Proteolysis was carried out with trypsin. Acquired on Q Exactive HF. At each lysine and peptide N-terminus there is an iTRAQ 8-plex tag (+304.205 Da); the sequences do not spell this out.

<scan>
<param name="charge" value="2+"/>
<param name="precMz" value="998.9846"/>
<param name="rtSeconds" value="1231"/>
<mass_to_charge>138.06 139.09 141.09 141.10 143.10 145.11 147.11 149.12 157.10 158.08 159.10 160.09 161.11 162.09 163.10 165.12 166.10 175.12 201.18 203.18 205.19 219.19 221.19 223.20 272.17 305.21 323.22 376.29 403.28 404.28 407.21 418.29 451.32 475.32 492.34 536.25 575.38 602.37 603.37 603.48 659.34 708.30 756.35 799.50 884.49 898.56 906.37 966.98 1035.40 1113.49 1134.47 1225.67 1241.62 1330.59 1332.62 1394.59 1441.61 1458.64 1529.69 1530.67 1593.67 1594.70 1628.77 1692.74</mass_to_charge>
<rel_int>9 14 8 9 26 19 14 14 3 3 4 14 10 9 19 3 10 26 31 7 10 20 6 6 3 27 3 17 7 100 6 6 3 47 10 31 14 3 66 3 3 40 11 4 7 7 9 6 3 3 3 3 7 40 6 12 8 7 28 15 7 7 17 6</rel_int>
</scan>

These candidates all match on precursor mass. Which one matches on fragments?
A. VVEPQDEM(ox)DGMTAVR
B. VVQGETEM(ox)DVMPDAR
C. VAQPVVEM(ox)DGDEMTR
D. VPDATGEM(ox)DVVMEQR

(C)
The matched b and y ions number 3 for A, 3 for B, 11 for C and 3 for D.

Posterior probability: 99%
Fragment ions:
m/z 175.12: y1
m/z 407.21: y3
m/z 536.25: y4
m/z 708.30: y6
m/z 1394.59: y12
m/z 1593.67: y14
m/z 404.28: b1
m/z 475.32: b2
m/z 603.37: b3
m/z 799.50: b5
m/z 898.56: b6
m/z 906.37: y8-CH4SO
m/z 1035.40: y9-CH4SO
m/z 1134.47: y10-CH4SO
m/z 1330.59: y12-CH4SO
m/z 1529.69: y14-CH4SO
m/z 1225.67: b9-CH4SO
m/z 376.29: a1
m/z 575.38: a3
m/z 966.98: precursor-CH4SO²⁺
m/z 305.21: tag ion